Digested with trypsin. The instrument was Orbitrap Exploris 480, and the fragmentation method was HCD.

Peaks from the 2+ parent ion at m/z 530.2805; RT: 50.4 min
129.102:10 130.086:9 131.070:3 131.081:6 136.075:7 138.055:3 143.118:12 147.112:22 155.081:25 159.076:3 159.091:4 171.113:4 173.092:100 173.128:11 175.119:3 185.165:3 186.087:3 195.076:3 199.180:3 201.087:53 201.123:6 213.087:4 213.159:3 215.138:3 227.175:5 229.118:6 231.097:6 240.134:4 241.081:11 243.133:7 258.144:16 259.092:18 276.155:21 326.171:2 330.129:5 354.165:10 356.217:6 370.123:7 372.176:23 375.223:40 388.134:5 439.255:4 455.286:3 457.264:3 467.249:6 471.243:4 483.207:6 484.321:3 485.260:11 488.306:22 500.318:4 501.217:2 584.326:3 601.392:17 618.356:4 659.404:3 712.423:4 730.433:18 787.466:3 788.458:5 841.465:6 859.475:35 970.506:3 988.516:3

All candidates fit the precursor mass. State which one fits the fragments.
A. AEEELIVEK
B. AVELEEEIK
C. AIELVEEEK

The peptide is AEEELIVEK (A).

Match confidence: 0.99
Interpreted peaks: {"147.112": "y1", "276.155": "y2", "375.223": "y3", "488.306": "y4", "601.392": "y5", "730.433": "y6", "859.475": "y7", "988.516": "y8", "201.087": "b2", "330.129": "b3", "129.102": "y1-H2O", "130.086": "y1-NH3", "258.144": "y2-H2O", "712.423": "y6-H2O", "841.465": "y7-H2O", "970.506": "y8-H2O", "173.092": "a2", "185.165": "int IV-CO", "199.180": "int LI-CO", "201.123": "int VE-CO", "213.159": "int IV", "215.138": "int EL-CO", "227.175": "int LI", "229.118": "int VE", "231.097": "int EE-CO", "241.081": "int EE-H2O", "243.133": "int EL", "259.092": "int EE", "354.165": "int EEL-H2O", "356.217": "int ELI", "370.123": "int EEE-H2O", "372.176": "int EEL", "388.134": "int EEE", "455.286": "int ELIV", "485.260": "int EELI", "501.217": "int EEEL"}